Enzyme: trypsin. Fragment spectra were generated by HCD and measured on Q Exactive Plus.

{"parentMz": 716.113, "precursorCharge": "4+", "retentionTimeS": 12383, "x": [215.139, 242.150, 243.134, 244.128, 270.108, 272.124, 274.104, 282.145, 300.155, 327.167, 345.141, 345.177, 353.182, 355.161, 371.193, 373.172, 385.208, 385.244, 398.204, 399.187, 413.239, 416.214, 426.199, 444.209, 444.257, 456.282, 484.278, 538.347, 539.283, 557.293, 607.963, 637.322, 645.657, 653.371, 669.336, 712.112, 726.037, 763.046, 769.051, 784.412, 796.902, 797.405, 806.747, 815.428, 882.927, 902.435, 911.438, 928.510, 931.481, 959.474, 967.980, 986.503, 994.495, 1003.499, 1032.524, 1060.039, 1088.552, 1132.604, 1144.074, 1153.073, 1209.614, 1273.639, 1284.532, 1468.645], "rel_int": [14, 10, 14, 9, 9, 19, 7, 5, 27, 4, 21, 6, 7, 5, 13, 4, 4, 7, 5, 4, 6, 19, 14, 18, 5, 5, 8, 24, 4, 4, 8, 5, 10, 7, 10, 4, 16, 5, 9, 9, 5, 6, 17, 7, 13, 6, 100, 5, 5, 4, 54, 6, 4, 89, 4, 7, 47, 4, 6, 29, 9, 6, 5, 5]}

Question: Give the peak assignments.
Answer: y4 at 538.347, y5 +D at 653.371, y6 +M at 784.412, y7 +F at 931.481, y8 +T at 1032.524, y11 +PGS at 1273.639, y11²⁺ at 637.322, y13²⁺ +RY at 796.902, y15²⁺ +GD at 882.927, y16²⁺ +G at 911.438, y16³⁺ at 607.963, y17²⁺ +I at 967.980, y17³⁺ at 645.657, y18²⁺ +A at 1003.499, y18³⁺ at 669.336, y19²⁺ +I at 1060.039, y20²⁺ +G at 1088.552, y20³⁺ at 726.037, y21²⁺ +E at 1153.073, y21³⁺ at 769.051, y22²⁺ +I at 1209.614, y22³⁺ at 806.747, b4 at 345.141, b5 +V at 444.209, b6 +I at 557.293, y16-H2O²⁺ at 902.435, y17-NH3²⁺ at 959.474, y18-H2O²⁺ at 994.495, y21-H2O²⁺ at 1144.074, b3-H2O at 270.108, b5-H2O at 426.199, b6-H2O at 539.283, a5 at 416.214, int(IE-CO) at 215.139, int(GIA) at 242.150, int(IE) at 243.134, int(DGV) at 272.124, int(TDG) at 274.104, int(IEG-H2O) at 282.145, int(IEG) at 300.155, int(EGIA) at 371.193, int(TDGV) at 373.172, int(DGVI) at 385.208, int(IEGI) at 413.239, y13²⁺ isotope at 797.405

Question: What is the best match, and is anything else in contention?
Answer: ATDGVIEGIAIGGDRYPGSTFMDHILR
Estimated probability: 0.99

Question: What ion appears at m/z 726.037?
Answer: The peak at m/z 726.037 is the ion y20³⁺, which here means the last 20 residues (GIAIGGDRYPGSTFMDHILR), charge 3+.

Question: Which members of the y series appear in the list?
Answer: y4, y5, y6, y7, y8, y11, y13, y15, y16, y17, y18, y19, y20, y21 and y22.

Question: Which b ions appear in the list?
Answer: b4, b5 and b6.

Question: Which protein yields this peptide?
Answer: ATP-citrate synthase (Q6AWP8), residues 689 to 715 (other genes whose proteins hold it: 1).